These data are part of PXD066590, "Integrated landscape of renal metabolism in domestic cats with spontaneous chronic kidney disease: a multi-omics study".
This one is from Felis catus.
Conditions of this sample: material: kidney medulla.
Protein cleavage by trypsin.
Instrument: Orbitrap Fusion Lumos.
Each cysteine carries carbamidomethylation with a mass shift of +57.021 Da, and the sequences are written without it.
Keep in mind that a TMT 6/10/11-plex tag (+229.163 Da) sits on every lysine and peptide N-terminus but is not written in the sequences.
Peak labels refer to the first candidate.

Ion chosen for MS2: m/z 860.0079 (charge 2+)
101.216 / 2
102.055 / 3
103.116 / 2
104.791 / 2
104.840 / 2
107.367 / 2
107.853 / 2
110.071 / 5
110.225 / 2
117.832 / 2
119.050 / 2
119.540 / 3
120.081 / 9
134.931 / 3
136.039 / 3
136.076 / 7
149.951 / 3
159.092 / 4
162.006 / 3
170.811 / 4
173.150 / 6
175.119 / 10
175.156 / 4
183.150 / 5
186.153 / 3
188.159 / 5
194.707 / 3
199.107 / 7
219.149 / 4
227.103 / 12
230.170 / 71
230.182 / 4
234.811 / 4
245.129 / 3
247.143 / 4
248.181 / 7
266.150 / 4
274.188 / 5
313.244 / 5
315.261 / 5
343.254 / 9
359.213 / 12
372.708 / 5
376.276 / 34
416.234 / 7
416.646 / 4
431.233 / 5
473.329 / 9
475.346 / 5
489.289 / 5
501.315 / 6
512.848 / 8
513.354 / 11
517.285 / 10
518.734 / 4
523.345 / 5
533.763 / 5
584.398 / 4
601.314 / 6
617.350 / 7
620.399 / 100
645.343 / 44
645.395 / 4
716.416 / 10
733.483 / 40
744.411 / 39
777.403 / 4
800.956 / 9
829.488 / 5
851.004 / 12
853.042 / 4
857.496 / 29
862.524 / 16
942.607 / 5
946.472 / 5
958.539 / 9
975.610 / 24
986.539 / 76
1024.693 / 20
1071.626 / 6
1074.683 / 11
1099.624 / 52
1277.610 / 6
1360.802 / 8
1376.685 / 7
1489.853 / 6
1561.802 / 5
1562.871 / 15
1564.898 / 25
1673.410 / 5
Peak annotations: 102.055 imm(E); 120.081 imm(F); 230.170 cleaved tag; 245.129 internal PF; 359.213 b1; 376.276 y1; 416.234 b2; 489.289 a3; 517.285 b3; 523.345 y2; 617.350 a4; 620.399 y3; 645.343 b4; 716.416 a5; 733.483 y4; 744.411 b5; 851.004 parent-H2O²⁺; 857.496 b6; 862.524 y5; 958.539 a7; 975.610 y6; 986.539 b7; 1071.626 a8; 1074.683 y7; 1099.624 b8; 1360.802 y10
Sequence: EGTQVLELPFK
Est. probability: 0.99
Modifications: only the fixed ones
Chemical formula: C74[13C]8H133N15[15N]2O22
Precursor mass error: -0.4 ppm
Matched intensity: 64%
From protein: Serpin family C member 1 (SERPINC1, A0ABI7WBG2)
Protein positions: 342-352
Neutral mass: 1718.001 Da
Residues whose order the peaks leave open: none